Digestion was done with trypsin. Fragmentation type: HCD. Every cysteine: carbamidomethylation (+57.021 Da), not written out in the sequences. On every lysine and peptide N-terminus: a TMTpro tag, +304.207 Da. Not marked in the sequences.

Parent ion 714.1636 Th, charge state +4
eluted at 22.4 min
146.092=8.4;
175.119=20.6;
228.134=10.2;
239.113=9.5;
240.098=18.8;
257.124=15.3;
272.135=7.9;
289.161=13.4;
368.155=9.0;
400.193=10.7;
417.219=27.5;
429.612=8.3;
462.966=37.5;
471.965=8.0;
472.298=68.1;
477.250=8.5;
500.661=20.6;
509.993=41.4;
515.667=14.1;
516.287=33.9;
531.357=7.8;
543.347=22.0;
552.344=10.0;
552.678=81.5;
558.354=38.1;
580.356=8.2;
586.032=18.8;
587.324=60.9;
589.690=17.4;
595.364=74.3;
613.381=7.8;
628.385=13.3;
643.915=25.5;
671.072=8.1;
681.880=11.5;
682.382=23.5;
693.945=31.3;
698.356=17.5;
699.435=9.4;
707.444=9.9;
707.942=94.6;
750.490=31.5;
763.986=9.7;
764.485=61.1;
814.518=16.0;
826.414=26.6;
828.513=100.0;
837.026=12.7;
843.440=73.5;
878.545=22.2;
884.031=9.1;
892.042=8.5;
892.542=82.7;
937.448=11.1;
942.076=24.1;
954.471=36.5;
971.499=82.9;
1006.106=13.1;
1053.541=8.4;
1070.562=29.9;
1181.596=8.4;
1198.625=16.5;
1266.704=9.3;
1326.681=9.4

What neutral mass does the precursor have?
By the relation M = (m/z − 1.00728) × 4, M is 2852.625 Da.

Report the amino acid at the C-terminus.
Arginine [R].

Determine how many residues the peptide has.
It has 19 residues.

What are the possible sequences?
KRPAPQQIQQVQQQAVQNR 99%

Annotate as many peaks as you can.
175.119 is y1, 228.134 is internal-QV, 257.124 is internal-QQ, 272.135 is y2-NH3, 289.161 is y2, 400.193 is y3-NH3, 417.219 is y3, 429.612 is b6+++, 472.298 is b7+++, 509.993 is b8+++, 516.287 is y4, 531.357 is b4++, 552.678 is b9+++, 587.324 is y5, 595.364 is b10+++, 628.385 is b11+++, 643.915 is b6++, 671.072 is b12+++, 698.356 is y6-NH3, 699.435 is b7-NH3++, 707.942 is b7++, 764.485 is b8++, 826.414 is y7-NH3, 828.513 is b9++, 843.440 is y7, 884.031 is b10-NH3++, 892.542 is b10++, 942.076 is b11++, 954.471 is y8-NH3, 971.499 is y8, 1006.106 is b12++, 1053.541 is y9-NH3, 1070.562 is y9, 1181.596 is y10-NH3, 1198.625 is y10, 1326.681 is y11

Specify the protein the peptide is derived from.
SWI/SNF-related matrix-associated actin-dependent regulator of chromatin subfamily D member 1 (SMARCD1, Q96GM5), residues 101 to 119.

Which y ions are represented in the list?
y1, y2, y3, y4, y5, y7, y8, y9, y10 and y11.